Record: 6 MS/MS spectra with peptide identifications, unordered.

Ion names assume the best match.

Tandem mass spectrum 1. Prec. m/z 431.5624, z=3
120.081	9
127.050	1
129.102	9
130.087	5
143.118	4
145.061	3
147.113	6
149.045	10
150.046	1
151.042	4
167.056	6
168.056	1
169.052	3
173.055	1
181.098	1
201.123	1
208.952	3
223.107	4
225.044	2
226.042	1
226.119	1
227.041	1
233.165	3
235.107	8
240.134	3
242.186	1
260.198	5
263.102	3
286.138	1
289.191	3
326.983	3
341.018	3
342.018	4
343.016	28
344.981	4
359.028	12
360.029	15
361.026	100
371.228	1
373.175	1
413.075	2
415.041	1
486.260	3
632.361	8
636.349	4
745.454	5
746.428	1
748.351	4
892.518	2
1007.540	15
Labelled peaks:
147.113 y1+ +K
260.198 y2+ +I
632.361 y5+ +KDE
745.454 y6+ +L
892.518 y7+ +F
1007.540 y8+ +D
173.055 b2+ +DG
286.138 b3+ +L
129.102 y1-H2O+
130.087 y1-NH3+
242.186 y2-H2O+
371.228 y3-H2O+
486.260 y4-H2O+
145.061 a2+
373.175 int(KDE)
120.081 imm F
Best match: DGLDFLKDEIK, 0.99
Modified residues: none; Precursor mass error: -0.5 ppm; Share of listed intensity explained: 24%; Order taken from the database: D1-G2, K7-E9

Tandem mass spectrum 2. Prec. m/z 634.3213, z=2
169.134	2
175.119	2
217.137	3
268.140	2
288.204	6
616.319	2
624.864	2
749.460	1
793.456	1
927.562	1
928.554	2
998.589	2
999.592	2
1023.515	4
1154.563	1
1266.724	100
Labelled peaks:
175.119 y1+ +R
288.204 y2+ +I
793.456 y6+
1023.515 y8+ +DD
1154.563 y9+ +M
217.137 a2+
Best match: IMDDYKVDIR, 0.90
Modified residues: none; Precursor mass error: +0.2 ppm; Share of listed intensity explained: 13%; Order taken from the database: Y5-D8

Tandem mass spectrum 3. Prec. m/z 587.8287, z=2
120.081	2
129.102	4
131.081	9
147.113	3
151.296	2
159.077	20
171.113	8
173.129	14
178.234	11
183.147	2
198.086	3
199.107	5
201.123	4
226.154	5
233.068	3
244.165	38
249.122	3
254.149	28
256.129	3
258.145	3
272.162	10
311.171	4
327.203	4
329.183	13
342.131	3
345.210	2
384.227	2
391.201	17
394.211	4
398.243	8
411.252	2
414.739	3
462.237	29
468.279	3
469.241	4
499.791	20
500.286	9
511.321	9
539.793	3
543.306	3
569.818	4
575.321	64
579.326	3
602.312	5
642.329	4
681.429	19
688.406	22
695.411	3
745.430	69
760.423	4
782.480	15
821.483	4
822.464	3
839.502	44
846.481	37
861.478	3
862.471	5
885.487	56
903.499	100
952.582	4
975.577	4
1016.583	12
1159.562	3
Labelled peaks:
147.113 y1+ +K
244.165 y2+ +P
391.201 y3+ +M(ox)
462.237 y4+ +A
575.321 y5+ +L
688.406 y6+ +I
745.430 y7+ +G
846.481 y8+ +T
903.499 y9+ +G
1016.583 y10+ +L
159.077 b2+ +AS
272.162 b3+ +L
329.183 b4+ +G
129.102 y1-H2O+
226.154 y2-H2O+
327.203 y3-CH4SO+
398.243 y4-CH4SO+
511.321 y5-CH4SO+
681.429 y7-CH4SO+
782.480 y8-CH4SO+
414.739 y8-H2O++
839.502 y9-CH4SO+
885.487 y9-H2O+
952.582 y10-CH4SO+
499.791 y10-H2O++
500.286 y10-NH3++
543.306 y11-H2O++
254.149 b3-H2O+
311.171 b4-H2O+
469.241 b6-H2O+
695.411 b8-H2O+
131.081 a2+
171.113 int(LG)
173.129 int(SL-CO)
201.123 int(SL)
258.145 int(SLG)
Best match: ASLGTGILAM(ox)PK, 0.99
Modified residues: oxidation on M10; Precursor mass error: +0.1 ppm; Share of listed intensity explained: 88%; Order taken from the database: A1-S2

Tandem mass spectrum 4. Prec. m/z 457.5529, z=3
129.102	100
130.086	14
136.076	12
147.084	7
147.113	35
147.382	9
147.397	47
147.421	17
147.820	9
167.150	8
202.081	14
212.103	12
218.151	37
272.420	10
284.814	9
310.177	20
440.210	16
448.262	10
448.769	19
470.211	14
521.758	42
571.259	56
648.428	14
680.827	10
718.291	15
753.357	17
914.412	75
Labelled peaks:
147.113 y1+ +K
310.177 y2+ +Y
470.211 y3+ +C(cam)
571.259 y4+ +T
718.291 y5+ +M(ox)
914.412 y7+ +PV
521.758 y8++ +K
129.102 y1-H2O+
130.086 y1-NH3+
753.357 y6-CH4SO+
440.210 b4-NH3+
202.081 a2+
136.076 imm Y
Best match: NDVKPVM(ox)TC(cam)YK, 0.99
Modified residues: oxidation on M7 and carbamidomethylation on C9; Precursor mass error: -0.1 ppm; Share of listed intensity explained: 66%; Order taken from the database: N1-V3, P5-V6

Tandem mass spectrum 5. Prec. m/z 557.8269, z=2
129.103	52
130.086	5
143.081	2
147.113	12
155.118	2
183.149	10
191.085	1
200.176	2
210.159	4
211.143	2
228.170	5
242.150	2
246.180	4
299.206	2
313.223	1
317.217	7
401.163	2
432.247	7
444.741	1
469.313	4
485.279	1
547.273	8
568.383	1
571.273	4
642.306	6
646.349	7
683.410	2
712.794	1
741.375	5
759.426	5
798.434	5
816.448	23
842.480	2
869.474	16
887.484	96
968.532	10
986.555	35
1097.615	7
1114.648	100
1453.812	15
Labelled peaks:
147.113 y1+ +K
246.180 y2+ +V
317.217 y3+ +A
432.247 y4+ +D
547.273 y5+ +D
646.349 y6+ +V
759.426 y7+ +L
816.448 y8+ +G
887.484 y9+ +A
986.555 y10+ +V
228.170 b2+ +KV
299.206 b3+ +A
469.313 b5+ +GL
568.383 b6+ +V
683.410 b7+ +D
798.434 b8+ +D
869.474 b9+ +A
968.532 b10+ +V
129.103 y1-H2O+
130.086 y1-NH3+
210.159 b2-H2O+
211.143 b2-NH3+
200.176 a2+
1114.648 p+
242.150 int(AGL)
Best match: KVAGLVDDAVK, 0.99
Modified residues: none; Precursor mass error: -0.1 ppm; Share of listed intensity explained: 87%; Order taken from the database: none

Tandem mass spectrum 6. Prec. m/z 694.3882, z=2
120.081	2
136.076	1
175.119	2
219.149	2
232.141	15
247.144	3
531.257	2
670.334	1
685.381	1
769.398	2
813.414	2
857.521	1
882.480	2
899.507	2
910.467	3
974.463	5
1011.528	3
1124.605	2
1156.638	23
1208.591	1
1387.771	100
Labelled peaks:
175.119 y1+ +R
232.141 y2+ +G
531.257 y5+ +PSD
899.507 y8+ +LVR
247.144 b2+ +VF
857.521 b7+
1156.638 b10+ +PSD
670.334 y6-NH3+
769.398 y7-NH3+
882.480 y8-NH3+
1011.528 y9-NH3+
1124.605 y10-NH3+
219.149 a2+
685.381 p-H2O++
1387.771 p+
120.081 imm F
Best match: VFIELVRPSDGR, 0.90
Modified residues: none; Precursor mass error: -0.1 ppm; Share of listed intensity explained: 93%; Order taken from the database: V1-F2, I3-E4, L5-R7, P8-D10

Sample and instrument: Organisms in this study: Spodoptera frugiperda and Trichoplusia ni. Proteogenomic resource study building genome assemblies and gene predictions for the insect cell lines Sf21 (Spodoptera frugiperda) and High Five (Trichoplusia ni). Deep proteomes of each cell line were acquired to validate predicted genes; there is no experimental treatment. The protein sample was treated with trypsin for digestion. Peaks come from MaxQuant's processed lists, in which most multiply charged fragments are given as 1+.